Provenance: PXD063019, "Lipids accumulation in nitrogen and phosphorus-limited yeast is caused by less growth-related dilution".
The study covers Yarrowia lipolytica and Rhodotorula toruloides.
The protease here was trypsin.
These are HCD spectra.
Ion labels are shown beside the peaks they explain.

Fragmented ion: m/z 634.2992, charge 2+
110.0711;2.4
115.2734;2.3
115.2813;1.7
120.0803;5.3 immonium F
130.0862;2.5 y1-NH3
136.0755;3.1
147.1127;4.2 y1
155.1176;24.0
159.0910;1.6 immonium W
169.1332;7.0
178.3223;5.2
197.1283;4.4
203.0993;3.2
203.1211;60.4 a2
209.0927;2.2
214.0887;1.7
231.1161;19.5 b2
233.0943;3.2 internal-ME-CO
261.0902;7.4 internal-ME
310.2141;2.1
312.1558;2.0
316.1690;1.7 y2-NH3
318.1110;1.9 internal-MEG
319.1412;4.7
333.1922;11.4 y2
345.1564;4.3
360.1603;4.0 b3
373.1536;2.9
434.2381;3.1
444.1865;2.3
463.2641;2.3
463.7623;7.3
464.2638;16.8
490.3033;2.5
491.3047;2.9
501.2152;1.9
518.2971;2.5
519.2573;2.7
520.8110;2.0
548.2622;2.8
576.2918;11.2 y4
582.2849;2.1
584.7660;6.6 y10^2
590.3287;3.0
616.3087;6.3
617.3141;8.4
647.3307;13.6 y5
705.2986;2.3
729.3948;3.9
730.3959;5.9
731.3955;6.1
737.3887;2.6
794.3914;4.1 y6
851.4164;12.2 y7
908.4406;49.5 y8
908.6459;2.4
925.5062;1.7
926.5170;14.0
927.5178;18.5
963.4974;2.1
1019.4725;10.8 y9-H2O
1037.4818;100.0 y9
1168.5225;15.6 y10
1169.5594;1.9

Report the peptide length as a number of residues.
11 residues in total.

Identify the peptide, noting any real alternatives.
VMEGGFAGWWK
Conf.: confident

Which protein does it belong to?
Rhodanese-like domain-containing protein (FGENESH: predicted gene_5.590, A0A0K3CBQ3, Rhodotorula toruloides), residues 113 to 123.

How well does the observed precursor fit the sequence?
Taking 634.3001 as the calculated m/z, the error equals -1.4 ppm.